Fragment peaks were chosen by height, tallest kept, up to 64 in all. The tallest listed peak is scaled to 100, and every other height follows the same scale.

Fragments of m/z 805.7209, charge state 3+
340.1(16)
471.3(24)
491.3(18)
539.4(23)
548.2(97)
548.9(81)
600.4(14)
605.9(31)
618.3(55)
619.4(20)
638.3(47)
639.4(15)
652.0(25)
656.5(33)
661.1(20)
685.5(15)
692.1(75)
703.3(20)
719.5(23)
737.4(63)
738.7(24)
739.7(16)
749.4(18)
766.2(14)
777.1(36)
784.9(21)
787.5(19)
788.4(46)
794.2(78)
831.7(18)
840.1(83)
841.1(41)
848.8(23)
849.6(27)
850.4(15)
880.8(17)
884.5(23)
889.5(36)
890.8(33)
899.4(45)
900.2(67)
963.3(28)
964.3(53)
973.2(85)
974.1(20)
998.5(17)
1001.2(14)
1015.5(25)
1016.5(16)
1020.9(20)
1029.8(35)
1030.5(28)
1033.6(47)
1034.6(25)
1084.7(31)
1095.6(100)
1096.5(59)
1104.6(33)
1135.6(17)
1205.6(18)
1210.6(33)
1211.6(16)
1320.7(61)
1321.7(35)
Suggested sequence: GDGQLFTGSGIATDPNFVFNETK
Assignment confidence: confident
Chemical formula: C107H159N27O37
Theoretical neutral mass: 2414.1390 Da
Precursor mass error: +0.8 ppm
Bonds covered: 14 of 22
Marked peaks:
ion	m/z
y4+	491.3
y5+	638.3
y6+	737.4
y7+	884.5
y8+	998.5
y9+	1095.6
y10+	1210.6
y10++	605.9
y11++	656.5
y12++	692.1
y14++	777.1
y17++	899.4
y18++	973.2
y19++	1029.8
b5+	471.3
b6+	618.3
b11+	1033.6
b12+	1104.6
b13+	1205.6
b14+	1320.7
b14++	661.1
b17++	840.1
b18++	889.5
b19++	963.3
b21++	1084.7
b4-H2O+	340.1
b6-H2O+	600.4
b11-H2O+	1015.5
b14-H2O++	652.0
b6+ M+1	619.4
y5+ M+1	639.4
b11-H2O+ M+1	1016.5
b11+ M+1	1034.6
y9+ M+1	1096.5
y10+ M+1	1211.6
b14+ M+1	1321.7

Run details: The study's record names Bathymodiolus thermophilus and Bathymodiolus azoricus. Experimental condition: material: gill tissue. Peptides were produced with trypsin as the protease. MS2 resolution: low (0.5 m/z tolerance).